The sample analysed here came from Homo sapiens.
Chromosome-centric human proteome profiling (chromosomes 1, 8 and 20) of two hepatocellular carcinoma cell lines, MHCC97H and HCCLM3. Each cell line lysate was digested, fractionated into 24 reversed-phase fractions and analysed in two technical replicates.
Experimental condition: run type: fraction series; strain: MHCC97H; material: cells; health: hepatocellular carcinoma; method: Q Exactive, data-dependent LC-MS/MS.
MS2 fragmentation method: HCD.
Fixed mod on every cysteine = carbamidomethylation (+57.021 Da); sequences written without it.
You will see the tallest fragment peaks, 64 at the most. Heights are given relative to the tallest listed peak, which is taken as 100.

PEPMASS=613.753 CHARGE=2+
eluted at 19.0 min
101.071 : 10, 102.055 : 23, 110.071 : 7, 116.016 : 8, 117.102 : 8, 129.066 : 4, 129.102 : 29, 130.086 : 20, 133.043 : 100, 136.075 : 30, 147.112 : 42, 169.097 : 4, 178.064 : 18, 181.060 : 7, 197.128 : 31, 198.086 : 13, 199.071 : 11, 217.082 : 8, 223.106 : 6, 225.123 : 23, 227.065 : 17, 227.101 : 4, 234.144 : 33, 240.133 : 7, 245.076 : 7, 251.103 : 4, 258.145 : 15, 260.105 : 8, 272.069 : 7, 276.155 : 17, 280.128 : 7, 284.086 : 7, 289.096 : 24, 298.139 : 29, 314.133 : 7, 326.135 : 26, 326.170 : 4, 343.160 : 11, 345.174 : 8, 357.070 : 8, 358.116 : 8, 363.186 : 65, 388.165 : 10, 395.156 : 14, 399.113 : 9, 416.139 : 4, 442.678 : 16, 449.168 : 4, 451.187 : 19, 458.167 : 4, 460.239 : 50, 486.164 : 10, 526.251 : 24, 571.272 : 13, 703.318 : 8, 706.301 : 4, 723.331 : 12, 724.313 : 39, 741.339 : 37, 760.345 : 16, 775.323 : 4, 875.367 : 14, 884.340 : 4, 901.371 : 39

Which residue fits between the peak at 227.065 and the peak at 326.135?
The residue matching the gap of 99.070 is valine (V), residue mass 99.068.

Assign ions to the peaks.
147.112 [y1 +K]; 276.155 [y2 +E]; 363.186 [y3 +S]; 526.251 [y4 +Y]; 741.339 [y6 +QS]; 901.371 [y7 +C]; 451.187 [y7++]; 227.065 [b2 +[-17.0265]-QD]; 326.135 [b3 +V]; 486.164 [b4 +C]; 129.102 [y1-H2O]; 130.086 [y1-NH3]; 258.145 [y2-H2O]; 345.174 [y3-H2O]; 723.331 [y6-H2O]; 724.313 [y6-NH3]; 884.340 [y7-NH3]; 442.678 [y7-NH3++]; 199.071 [a2]; 298.139 [a3]; 458.167 [a4]; 217.082 [internal SE]; 223.106 [internal SY-CO]; 251.103 [internal SY]; 260.105 [internal VC]; 289.096 [internal CQ]; 388.165 [internal VCQ]; 101.071 [immonium Q]; 102.055 [immonium E]; 133.043 [immonium C(cam)]; 136.075 [immonium Y]

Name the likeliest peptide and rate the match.
[-17.0265]-QDVCQSYSEK
ID confidence: 99%